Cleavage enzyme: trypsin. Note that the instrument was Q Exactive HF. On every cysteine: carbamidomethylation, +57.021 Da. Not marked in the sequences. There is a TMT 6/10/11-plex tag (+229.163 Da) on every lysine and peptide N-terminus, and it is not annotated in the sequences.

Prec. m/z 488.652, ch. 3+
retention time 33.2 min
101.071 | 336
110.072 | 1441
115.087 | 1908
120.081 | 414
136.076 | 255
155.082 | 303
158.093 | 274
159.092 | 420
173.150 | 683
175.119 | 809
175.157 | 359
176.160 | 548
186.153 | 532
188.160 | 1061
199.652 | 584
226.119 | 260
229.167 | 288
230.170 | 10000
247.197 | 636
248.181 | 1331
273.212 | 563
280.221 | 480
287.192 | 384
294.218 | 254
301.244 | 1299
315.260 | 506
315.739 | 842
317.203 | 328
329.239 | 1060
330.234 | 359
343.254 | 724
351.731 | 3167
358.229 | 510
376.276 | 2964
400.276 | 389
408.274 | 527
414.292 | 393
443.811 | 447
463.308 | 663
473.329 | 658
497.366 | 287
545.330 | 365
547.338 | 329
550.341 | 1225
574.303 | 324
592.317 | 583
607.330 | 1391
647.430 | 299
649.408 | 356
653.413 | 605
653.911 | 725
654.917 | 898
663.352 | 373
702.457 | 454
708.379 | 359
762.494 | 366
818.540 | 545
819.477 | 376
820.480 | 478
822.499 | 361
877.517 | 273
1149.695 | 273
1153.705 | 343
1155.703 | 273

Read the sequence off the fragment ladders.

Charge 3+ and m/z 488.652 put the neutral mass of the precursor at 1462.934 Da.

Stepping through the y ions from the C-terminus, beginning from water plus a proton (19.018):
y1 376.276: +357.258 = K(+229.16)
y2 463.308: +87.032 = S
y3 550.341: +87.033 = S
y4 649.408: +99.067 = V
y5 762.494: +113.086 = L/I
y6 877.517: +115.023 = D
Remaining mass between the last y ion and MH+: 586.42 = K(+229.16) with the terminal +229.16

Match: KDLVSSK, calculated mass 1462.933 Da. The masses do not tell L from I, so that choice is not read from the ladders.

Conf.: 0.99
Identified fragments: intact tag 230.170, b1^2 294.218, b2^2 351.731, y1 376.276, b3^2 408.274, y2 463.308, y3 550.341, y4 649.408, b2 702.457, y5 762.494, y6 877.517